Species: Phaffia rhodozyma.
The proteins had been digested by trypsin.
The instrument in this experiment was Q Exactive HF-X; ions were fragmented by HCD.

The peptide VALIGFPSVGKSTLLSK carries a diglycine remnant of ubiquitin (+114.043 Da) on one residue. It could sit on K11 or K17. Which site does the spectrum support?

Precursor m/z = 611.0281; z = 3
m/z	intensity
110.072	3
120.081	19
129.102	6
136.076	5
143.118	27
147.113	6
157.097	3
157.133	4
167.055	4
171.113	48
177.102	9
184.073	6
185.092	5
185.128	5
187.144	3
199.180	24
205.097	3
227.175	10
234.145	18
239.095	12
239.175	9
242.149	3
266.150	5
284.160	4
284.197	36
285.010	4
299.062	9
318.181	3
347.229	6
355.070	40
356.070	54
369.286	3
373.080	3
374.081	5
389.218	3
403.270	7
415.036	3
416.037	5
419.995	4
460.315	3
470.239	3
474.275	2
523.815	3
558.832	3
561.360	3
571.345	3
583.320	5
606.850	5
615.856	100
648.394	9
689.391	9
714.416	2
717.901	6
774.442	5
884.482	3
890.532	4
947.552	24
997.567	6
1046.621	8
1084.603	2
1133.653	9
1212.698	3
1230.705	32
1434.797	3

The fragment evidence, y1 at 147.113, y2 at 234.145 and y6 at 648.394, agrees with K11 but not with K17. Modified at K11: VALIGFPSVGK(gg)STLLSK.

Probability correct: 0.99
What each peak is: Imm-F 120.08, y1-H2O 129.10, a2 143.12, y1 147.11, VG internal 157.10, AL-CO internal 157.13, b2 171.11, GF-CO internal 177.10, PS internal 185.09, AL internal 185.13, LI-CO internal 199.18, GF internal 205.10, LI internal 227.18, y2 234.15, PSV-H2O internal 266.15, PSV internal 284.16, b3 284.20, IGF internal 318.18, y3 347.23, y4 460.32, y8²⁺ 474.28, y9²⁺ 523.82, y5 561.36, PSVGK(gg) internal 583.32, y11-H2O²⁺ 606.85, y11²⁺ 615.86, y6 648.39, y12²⁺ 689.39, y13²⁺ 717.90, y14²⁺ 774.44, y7 890.53, y8 947.55, y9 1046.62, y10 1133.65, y11-H2O 1212.70, y11 1230.71, y13 1434.80